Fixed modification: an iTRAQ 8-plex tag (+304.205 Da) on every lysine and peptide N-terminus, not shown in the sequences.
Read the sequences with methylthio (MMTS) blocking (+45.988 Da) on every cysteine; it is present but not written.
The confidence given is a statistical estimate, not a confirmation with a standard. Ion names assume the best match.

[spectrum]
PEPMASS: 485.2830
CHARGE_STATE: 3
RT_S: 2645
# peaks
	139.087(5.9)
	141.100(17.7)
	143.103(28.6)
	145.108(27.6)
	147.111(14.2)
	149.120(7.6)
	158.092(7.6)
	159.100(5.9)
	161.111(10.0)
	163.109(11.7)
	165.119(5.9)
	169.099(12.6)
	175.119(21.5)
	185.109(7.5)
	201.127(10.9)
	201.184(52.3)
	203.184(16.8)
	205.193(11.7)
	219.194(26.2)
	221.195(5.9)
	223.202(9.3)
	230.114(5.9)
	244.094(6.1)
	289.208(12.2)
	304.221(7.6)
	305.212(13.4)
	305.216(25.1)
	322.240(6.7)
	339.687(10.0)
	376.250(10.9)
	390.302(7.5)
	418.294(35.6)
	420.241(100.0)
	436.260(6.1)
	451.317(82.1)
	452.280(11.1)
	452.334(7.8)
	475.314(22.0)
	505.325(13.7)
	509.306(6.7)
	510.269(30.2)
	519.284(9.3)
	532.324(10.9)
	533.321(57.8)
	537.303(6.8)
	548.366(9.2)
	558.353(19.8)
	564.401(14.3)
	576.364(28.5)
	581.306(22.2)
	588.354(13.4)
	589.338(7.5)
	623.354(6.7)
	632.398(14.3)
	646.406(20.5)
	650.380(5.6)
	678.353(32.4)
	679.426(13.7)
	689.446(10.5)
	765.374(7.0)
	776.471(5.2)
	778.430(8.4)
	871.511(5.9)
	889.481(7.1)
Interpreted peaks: y1 175.119; y4 510.269; y5 581.306; y6 678.353; y6(2+) 339.687; y7 765.374; b1 418.294; b2 475.314; b3 576.364; b4 689.446; b5 776.471; y1-17 158.092; b3-18 558.353; a1 390.302; a3 548.366; whole tag 305.212
Putative peptide: LGTLSPAFSTR 99%
Modifications: only the fixed ones; Formula: C58[13C]7H108N17[15N]O19; Share of listed intensity explained: 26%; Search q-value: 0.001; Precursor neutral mass: 1452.827 Da; Residues the ladder does not order: F8-T10

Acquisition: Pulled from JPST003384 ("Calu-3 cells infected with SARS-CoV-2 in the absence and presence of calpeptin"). Source species: Homo sapiens. Sample details: strain: Calu-3; material: cells. Enzymatic digestion was performed using trypsin. What were the spectra measured on? TripleTOF 5600.